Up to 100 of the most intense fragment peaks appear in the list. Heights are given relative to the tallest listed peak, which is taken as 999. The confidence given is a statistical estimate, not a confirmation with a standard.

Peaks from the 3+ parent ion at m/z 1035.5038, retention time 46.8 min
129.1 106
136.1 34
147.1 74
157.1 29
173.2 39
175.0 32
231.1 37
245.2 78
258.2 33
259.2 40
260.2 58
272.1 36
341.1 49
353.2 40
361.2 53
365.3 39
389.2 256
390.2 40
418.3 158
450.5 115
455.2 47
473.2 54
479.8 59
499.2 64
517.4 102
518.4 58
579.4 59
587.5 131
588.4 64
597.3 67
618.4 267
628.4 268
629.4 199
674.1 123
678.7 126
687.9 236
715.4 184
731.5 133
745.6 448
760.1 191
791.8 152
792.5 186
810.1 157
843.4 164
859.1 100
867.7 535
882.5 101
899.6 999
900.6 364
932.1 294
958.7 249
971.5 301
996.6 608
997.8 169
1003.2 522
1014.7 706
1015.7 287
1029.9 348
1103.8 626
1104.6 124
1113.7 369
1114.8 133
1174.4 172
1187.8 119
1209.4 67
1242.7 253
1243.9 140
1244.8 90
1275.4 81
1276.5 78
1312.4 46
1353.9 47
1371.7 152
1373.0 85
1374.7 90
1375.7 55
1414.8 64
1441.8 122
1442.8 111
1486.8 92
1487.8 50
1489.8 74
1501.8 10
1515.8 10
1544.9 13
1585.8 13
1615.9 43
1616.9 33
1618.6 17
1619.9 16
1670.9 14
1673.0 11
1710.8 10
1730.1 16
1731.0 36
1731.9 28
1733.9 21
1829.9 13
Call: TMRPTQKDSETVDEDEEVDPALTVGTIK - near certain, 99%
Mods: none; Formula: C129H214N34O52S; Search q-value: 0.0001; Source protein: Protein RRP5 homolog (PDCD11, Q14690); Location: 1002-1029; Taxon: Homo sapiens; Residues the ladder does not order: T1-R3, P4-T5, S9-T11, P20-A21, G25-T26
Matched peaks: y1 (147.1) | y2 (260.2) | y4 (418.3) | y5 (517.4) | y5 2+ (259.2) | y6 (618.4) | y7 (731.5) | y9 (899.6) | y9 2+ (450.5) | y10 (1014.7) | y11 (1113.7) | y12 (1242.7) | y13 (1371.7) | y14 (1486.8) | y15 (1615.9) | y16 (1731.0) | y17 (1829.9) | b3 (389.2) | b5 (587.5) | b6 (715.4) | b7 (843.4) | b8 2+ (479.8) | b12 (1374.7) | b12 2+ (687.9) | b13 (1489.8) | b13 2+ (745.6) | b14 2+ (810.1) | b15 (1733.9) | b15 2+ (867.7) | b16 2+ (932.1) | b17 2+ (996.6) | b19 2+ (1103.8) | b21 2+ (1187.8) | y1-H2O (129.1) | y9-NH3 (882.5) | y13-H2O (1353.9) | precursor-H2O 3+ (1029.9) | b3 13C (390.2) | b5 13C (588.4) | y9 13C (900.6) | y10 13C (1015.7) | y11 13C (1114.8) | y12 13C (1243.9) | b12 13C (1375.7) | y14 13C (1487.8) | y15 13C (1616.9) | y16 13C (1731.9)

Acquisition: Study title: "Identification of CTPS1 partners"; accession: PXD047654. The biological material was derived from Homo sapiens. The sample: strain: HEK293T; material: cells; extract: GFP-Trap immunoprecipitate, on-bead tryptic digest. Peptides were generated by digestion with trypsin. Instrument: Orbitrap Fusion; fragmentation: HCD. Expect fragment mass errors of up to 0.5 m/z.